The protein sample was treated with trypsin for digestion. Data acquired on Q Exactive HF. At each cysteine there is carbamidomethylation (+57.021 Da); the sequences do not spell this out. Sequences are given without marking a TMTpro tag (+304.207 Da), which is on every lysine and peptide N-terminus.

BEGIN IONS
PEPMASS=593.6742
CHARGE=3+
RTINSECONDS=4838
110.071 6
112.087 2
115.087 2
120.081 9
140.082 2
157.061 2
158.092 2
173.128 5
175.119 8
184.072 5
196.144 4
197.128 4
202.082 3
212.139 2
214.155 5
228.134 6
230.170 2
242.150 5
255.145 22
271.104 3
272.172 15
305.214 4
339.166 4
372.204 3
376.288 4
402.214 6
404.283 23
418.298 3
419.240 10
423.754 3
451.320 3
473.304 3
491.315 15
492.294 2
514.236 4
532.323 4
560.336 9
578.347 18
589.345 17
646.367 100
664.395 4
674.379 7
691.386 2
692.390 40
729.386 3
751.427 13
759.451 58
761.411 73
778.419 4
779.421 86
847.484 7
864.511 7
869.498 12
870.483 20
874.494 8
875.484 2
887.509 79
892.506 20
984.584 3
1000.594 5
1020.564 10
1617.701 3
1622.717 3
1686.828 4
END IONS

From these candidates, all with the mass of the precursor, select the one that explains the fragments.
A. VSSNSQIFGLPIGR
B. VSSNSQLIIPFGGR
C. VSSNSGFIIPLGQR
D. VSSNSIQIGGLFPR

Chosen: D (VSSNSIQIGGLFPR). Number of matched b and y ions: 9 for A, 10 for B, 7 for C and 16 for D.

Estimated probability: 0.99
Peak labels:
- 646.367: y6+
- 779.421: b5+
- 887.509: y8+
- 761.411: b5-H2O+
- 759.451: y7+
- 692.390: b4+
- 404.283: b1+
- 255.145: y2-NH3+
- 892.506: b6+
- 870.483: y8-NH3+
- 578.347: b3+
- 589.345: y5+
- 491.315: b2+
- 272.172: y2+
- 751.427: a5+
- 419.240: y3+
- 1020.564: b7+
- 560.336: b3-H2O+
- 120.081: Imm-F
- 874.494: b6-H2O+
- 175.119: y1+
- 674.379: b4-H2O+
- 864.511: a6+
- 402.214: y3-NH3+
- 228.134: internal-IGG
- 184.072: internal-SN-H2O
- 1000.594: y9+
- 242.150: internal-IQ
- 214.155: internal-IQ-CO
- 305.214: tag ion
- 532.323: y4+
- 664.395: a4+
- 376.288: a1+
- 202.082: internal-SN
- 473.304: b2-H2O+
- 158.092: y1-NH3+
- 875.484: b6-NH3+
- 112.087: Imm-R-NH3